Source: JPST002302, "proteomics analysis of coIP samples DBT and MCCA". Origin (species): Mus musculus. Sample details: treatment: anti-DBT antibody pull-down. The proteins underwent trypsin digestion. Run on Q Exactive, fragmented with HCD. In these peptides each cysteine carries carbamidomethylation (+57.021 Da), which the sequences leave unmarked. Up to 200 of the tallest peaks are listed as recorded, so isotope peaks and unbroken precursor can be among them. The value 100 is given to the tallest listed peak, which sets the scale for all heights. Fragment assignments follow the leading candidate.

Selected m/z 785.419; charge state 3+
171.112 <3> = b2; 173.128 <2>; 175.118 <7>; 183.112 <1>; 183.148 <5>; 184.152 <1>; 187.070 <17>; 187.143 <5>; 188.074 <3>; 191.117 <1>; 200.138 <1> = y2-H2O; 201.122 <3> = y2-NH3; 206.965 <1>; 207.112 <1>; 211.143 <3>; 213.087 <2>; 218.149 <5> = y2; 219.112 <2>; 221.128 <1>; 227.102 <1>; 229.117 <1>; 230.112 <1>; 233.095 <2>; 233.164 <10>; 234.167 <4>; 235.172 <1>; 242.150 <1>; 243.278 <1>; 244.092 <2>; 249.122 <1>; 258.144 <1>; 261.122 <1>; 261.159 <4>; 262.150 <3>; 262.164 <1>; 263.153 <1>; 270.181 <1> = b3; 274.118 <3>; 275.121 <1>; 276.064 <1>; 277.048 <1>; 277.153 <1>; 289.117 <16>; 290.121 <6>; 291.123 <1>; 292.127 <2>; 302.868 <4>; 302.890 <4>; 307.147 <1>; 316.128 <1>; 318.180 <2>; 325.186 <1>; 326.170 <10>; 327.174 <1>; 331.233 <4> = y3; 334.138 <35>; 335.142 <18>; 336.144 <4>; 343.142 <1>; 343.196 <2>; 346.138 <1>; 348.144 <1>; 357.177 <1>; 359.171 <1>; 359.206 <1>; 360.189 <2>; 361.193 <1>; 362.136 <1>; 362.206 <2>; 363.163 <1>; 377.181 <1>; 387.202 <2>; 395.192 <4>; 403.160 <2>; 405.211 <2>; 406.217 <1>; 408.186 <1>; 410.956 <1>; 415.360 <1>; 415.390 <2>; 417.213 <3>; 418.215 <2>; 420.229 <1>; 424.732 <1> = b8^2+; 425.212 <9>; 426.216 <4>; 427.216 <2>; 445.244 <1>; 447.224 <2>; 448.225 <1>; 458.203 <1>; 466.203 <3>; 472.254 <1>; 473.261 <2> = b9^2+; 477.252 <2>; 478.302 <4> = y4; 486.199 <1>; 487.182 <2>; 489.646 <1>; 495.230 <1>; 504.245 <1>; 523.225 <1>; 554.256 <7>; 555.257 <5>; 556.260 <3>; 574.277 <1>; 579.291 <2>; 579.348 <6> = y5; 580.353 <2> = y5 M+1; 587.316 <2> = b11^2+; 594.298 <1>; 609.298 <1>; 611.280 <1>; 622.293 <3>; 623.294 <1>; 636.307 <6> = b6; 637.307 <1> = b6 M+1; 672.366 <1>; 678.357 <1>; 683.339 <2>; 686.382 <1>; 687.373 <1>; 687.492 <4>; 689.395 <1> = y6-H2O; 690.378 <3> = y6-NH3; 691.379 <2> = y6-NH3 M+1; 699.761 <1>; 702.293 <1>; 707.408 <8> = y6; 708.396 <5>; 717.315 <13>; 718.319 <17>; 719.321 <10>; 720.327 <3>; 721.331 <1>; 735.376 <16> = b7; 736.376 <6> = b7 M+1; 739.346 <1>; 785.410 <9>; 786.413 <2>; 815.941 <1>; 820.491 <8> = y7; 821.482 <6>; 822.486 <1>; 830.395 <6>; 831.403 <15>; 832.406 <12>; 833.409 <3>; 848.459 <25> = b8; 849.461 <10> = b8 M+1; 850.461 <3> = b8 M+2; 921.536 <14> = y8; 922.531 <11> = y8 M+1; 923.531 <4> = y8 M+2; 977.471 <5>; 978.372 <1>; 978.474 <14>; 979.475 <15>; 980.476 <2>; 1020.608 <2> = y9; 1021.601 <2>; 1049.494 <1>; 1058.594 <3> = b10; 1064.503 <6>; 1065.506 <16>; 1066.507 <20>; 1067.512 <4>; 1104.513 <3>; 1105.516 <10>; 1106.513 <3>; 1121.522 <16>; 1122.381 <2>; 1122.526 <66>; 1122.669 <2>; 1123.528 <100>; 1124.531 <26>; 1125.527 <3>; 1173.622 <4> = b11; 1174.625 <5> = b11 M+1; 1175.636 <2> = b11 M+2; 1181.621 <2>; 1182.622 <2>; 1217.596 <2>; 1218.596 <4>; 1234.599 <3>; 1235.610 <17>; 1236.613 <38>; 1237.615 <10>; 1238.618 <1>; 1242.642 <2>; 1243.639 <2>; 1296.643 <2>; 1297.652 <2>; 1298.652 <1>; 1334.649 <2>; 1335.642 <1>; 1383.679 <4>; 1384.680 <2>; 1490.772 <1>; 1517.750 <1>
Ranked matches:
1. IGVDNHVLPLDCVTLQTFLAK isolated at M+1	60%
Precursor neutral mass: 2353.235 Da (M+1 peak)